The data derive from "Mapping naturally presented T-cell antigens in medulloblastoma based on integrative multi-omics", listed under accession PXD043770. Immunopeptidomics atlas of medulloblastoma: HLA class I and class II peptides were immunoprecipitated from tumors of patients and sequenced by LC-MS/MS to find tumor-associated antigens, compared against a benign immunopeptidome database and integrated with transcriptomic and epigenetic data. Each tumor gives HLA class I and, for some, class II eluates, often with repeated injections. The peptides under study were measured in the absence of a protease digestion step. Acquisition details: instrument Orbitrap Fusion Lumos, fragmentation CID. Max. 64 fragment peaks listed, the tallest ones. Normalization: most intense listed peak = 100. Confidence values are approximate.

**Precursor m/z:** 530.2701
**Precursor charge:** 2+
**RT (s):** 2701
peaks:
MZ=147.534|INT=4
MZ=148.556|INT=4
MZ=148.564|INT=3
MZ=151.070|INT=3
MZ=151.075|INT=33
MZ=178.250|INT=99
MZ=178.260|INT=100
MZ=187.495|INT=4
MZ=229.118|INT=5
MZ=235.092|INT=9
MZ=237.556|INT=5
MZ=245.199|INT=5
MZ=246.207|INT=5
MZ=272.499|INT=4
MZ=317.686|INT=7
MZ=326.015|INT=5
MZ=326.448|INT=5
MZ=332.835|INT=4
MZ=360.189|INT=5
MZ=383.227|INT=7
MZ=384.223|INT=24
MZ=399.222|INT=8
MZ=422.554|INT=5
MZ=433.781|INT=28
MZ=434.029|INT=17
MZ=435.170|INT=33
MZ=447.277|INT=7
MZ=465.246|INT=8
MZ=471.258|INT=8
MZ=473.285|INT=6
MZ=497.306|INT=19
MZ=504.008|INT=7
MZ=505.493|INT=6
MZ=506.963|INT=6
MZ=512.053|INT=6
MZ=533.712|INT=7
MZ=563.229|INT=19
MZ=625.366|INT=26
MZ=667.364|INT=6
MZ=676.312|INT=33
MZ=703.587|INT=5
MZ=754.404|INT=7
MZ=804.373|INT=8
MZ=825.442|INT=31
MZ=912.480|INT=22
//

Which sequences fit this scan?
  AAIGALQEASE: 0.99

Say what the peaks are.
235.092 [y2 +SE], 435.170 [y4 +EA], 563.229 [y5 +Q], 676.312 [y6 +L], 804.373 [y8 +GA], 384.223 [b5], 497.306 [b6 +L], 625.366 [b7 +Q], 754.404 [b8 +E], 825.442 [b9 +A], 912.480 [b10 +S]

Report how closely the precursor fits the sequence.
The error is +1.2 ppm, given a calculated m/z of 530.2695.

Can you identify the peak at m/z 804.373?
The m/z 804.373 peak is y8, meaning the last 8 residues (GALQEASE), charge 1+.

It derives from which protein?
Histone H3.3 (H3-3A, P84243), residues 88 to 98 (not unique: other genes encoding it, 2).

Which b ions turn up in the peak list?
b5, b6, b7, b8, b9 and b10.